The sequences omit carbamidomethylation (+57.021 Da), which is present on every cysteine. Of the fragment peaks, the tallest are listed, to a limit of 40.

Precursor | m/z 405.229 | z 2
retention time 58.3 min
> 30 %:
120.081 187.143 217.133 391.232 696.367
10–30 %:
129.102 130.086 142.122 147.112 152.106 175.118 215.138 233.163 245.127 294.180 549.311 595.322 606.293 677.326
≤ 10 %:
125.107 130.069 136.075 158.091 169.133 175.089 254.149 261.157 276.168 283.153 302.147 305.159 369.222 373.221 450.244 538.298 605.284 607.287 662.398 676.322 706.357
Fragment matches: 147.112 (y1); 294.180 (y2); 391.232 (y3); 538.298 (y4); 595.322 (y5); 696.367 (y6); 215.138 (b2); 129.102 (y1-H2O); 130.086 (y1-NH3); 276.168 (y2-H2O); 373.221 (y3-H2O); 254.149 (b3-H2O); 187.143 (a2); 217.133 (internal FP-CO); 245.127 (internal FP); 302.147 (internal GFP); 120.081 (immonium F)
First choice: LTGFPFK
Estimated confidence: almost certain, 99%
Mods: none
Monoisotopic mass: 808.4483 Da
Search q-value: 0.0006
From protein: MKIAA0187 protein (Bms1, Q6ZQH0)
Residues the ladder does not order: none

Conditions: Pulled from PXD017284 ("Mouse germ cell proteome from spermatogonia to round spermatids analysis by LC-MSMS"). Sampled organism(s): Mus musculus. Sample details: material: male germ cells; fraction: fraction 5. Peptides were generated by digestion with trypsin. The mass spectrometer used was Q Exactive HF, with HCD as the fragmentation method.